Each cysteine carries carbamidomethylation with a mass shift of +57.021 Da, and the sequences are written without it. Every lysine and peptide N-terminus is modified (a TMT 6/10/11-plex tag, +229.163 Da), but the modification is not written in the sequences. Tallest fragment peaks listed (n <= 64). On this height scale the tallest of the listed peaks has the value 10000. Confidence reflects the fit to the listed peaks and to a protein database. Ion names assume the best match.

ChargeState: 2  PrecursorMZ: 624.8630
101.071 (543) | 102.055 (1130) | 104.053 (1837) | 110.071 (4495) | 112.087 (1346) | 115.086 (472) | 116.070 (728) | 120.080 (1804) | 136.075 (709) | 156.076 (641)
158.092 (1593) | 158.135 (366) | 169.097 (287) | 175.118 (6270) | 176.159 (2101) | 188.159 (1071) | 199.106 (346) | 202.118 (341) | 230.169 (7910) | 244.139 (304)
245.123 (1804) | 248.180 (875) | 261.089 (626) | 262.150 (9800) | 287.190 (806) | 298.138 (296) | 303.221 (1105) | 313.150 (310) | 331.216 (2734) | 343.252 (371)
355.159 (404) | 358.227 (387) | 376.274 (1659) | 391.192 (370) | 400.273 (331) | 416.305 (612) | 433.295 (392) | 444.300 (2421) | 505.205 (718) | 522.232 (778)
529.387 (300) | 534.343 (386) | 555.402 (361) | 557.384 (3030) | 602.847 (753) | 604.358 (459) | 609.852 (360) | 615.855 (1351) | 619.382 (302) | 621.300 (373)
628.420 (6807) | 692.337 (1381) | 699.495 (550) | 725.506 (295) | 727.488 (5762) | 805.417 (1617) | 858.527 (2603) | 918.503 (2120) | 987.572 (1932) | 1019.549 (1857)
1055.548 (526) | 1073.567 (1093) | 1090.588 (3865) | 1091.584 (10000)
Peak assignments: {"175.118": "y1 +R", "262.150": "y2 +S", "391.192": "y3 +E", "522.232": "y4 +M", "621.300": "y5 +V", "692.337": "y6 +A", "805.417": "y7 +L", "918.503": "y8 +L", "331.216": "b1 +T", "444.300": "b2 +L", "557.384": "b3 +L", "628.420": "b4 +A", "727.488": "b5 +V", "858.527": "b6 +M", "987.572": "b7 +E", "158.092": "y1-NH3", "244.139": "y2-H2O", "245.123": "y2-NH3", "505.205": "y4-NH3", "303.221": "a1", "416.305": "a2", "529.387": "a3", "699.495": "a5", "615.855": "prec-H2O++", "261.089": "internal-ME", "102.055": "imm(E)", "104.053": "imm(M)", "112.087": "imm(R-NH3)", "230.169": "intact tag"}
Top candidate: TLLAVMESR
Estimated confidence: 0.99
Mods: only the fixed ones | Elemental formula: C51[13C]4H98N13[15N]O16S | Calculated monoisotopic mass: 1247.7110 Da | Matched intensity: 63% | Bond coverage: 8 of 8 | Order taken from the database: none

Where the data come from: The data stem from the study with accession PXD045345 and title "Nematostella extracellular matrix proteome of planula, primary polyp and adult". Sample origin: Nematostella vectensis. Sample details: material: decellularized mesoglea (extracellular matrix). Digest: trypsin. MS/MS acquired on Q Exactive.